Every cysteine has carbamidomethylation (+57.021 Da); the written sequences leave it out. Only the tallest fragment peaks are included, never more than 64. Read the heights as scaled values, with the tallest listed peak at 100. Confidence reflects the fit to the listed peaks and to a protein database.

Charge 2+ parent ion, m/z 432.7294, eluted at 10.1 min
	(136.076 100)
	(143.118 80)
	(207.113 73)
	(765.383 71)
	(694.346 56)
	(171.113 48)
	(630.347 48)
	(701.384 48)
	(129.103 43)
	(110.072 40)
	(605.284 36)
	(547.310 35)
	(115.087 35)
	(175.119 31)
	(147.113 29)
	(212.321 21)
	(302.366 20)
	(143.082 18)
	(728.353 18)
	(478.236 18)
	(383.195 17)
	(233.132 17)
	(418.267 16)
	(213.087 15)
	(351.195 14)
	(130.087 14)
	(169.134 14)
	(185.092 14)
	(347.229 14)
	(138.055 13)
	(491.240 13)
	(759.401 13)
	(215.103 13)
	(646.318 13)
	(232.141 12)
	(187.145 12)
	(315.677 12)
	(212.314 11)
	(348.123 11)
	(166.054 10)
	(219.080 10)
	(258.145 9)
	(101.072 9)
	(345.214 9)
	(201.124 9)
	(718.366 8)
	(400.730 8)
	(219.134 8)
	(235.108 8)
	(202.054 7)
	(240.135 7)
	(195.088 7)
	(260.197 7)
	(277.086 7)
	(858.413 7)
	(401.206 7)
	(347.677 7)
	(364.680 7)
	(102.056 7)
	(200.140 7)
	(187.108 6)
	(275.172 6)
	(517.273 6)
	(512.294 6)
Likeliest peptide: VAM[+15.9949]EASLK (99%)
Modifications: oxidation on M3 | Elemental formula: C36H65N9O13S | Intensity explained: 46% | Cleavages seen: 7 of 7 | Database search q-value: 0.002 | Precursor neutral mass: 863.444 Da | Termini: one end was not made by the enzyme | Residues whose order the peaks leave open: none
Fragment matches:
  143.118 a2
  765.383 y7
  694.346 y6
  171.113 b2
  630.347 y6-64
  701.384 y7-64
  129.103 y1-18
  547.310 y5
  147.113 y1
  383.195 y7(2+)
  418.267 y4
  351.195 y7-64(2+)
  130.087 y1-17
  347.229 y3
  315.677 y6-64(2+)
  348.123 int. AM[+15.9949]E
  201.124 y4-17(2+)
  400.730 p-64(2+)
  260.197 y2
  401.206 int. EASL
  347.677 y6(2+)
  102.056 immonium E

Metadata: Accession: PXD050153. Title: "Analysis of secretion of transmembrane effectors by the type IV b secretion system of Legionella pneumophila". Source species: Legionella pneumophila. Enzymatic digestion was performed using trypsin. The spectra come from Q Exactive, and fragmentation was by HCD.